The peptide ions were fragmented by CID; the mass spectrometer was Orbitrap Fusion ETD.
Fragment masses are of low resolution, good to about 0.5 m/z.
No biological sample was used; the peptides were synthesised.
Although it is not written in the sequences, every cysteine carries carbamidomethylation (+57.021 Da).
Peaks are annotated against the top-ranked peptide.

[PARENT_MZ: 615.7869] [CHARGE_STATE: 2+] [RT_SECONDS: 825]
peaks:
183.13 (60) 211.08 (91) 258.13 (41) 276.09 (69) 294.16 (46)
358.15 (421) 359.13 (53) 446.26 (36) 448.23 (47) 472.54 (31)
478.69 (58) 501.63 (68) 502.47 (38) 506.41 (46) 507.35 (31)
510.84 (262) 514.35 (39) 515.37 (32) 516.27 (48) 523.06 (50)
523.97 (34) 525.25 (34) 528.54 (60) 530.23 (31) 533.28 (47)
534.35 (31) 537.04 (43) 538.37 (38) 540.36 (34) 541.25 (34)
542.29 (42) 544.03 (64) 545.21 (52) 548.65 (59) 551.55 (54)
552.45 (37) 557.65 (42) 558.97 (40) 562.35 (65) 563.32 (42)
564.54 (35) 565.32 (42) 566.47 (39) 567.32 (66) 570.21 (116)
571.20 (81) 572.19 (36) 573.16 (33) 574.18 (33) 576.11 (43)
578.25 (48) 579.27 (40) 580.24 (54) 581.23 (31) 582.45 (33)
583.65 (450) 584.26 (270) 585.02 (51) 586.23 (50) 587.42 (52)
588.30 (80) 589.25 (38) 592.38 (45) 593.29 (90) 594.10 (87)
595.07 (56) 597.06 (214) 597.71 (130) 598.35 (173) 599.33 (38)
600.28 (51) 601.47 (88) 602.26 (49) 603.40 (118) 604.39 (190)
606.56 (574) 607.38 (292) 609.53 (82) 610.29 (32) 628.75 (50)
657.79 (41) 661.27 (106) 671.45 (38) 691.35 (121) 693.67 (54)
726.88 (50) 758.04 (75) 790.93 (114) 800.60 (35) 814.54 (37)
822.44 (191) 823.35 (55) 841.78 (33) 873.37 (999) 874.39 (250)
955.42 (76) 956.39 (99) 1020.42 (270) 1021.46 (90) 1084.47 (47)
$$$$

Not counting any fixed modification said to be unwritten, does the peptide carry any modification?
Yes, it bears oxidation on M3.

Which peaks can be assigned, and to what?
183.13 → a2
211.08 → b2
258.13 → y2-H2O
276.09 → y2
358.15 → b3
359.13 → b3 13C
510.84 → y8^2
533.28 → y4
570.21 → b5
606.56 → parent-H2O^2
661.27 → y5
873.37 → y7
874.39 → y7 13C
955.42 → b8
1020.42 → y8
1021.46 → y8 13C
1084.47 → b9

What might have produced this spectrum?
PLM[+15.9949]PDQQEEK
Estimated confidence: 99%

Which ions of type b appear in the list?
b2, b3, b5, b8 and b9.